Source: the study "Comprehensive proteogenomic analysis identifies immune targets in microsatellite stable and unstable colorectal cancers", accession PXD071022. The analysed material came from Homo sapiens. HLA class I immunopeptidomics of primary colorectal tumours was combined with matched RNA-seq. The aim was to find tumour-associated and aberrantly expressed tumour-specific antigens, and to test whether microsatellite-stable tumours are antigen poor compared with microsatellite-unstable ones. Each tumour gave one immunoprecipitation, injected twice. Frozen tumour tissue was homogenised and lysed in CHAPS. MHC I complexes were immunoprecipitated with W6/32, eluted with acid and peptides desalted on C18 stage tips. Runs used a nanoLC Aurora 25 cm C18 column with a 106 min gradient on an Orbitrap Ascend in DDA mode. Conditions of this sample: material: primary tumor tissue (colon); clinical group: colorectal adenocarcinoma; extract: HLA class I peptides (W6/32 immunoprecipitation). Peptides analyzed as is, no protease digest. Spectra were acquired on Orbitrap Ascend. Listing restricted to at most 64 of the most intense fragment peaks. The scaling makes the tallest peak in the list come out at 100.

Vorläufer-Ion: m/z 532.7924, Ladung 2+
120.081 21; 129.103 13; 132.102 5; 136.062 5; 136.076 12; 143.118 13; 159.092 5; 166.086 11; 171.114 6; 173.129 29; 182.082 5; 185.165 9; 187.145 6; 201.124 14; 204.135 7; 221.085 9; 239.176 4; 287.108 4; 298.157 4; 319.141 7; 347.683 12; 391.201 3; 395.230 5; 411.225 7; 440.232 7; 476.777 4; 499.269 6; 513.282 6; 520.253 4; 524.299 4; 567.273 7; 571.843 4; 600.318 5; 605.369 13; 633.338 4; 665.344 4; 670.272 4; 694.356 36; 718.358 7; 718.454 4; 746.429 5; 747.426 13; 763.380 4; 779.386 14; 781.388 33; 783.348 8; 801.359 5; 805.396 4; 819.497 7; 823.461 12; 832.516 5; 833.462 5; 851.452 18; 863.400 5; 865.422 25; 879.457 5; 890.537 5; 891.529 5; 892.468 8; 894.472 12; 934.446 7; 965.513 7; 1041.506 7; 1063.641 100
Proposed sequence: VAISPWKTY
Estimated confidence: 0.99
Chemical formula: C52H77N11O13 | Cleavages seen: 6 of 8 | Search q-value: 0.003 | Species: Homo sapiens | Residues the ladder does not order: P5-W6, K7-T8
Peak identities:
182.082 → y1
411.225 → y3
694.356 → y5
347.683 → y5^2
781.388 → y6
391.201 → y6^2
894.472 → y7
965.513 → y8
171.114 → b2
763.380 → y6-H2O
143.118 → a2
499.269 → int(SPWK)
513.282 → int(PWKT)
136.076 → Imm-Y
159.092 → Imm-W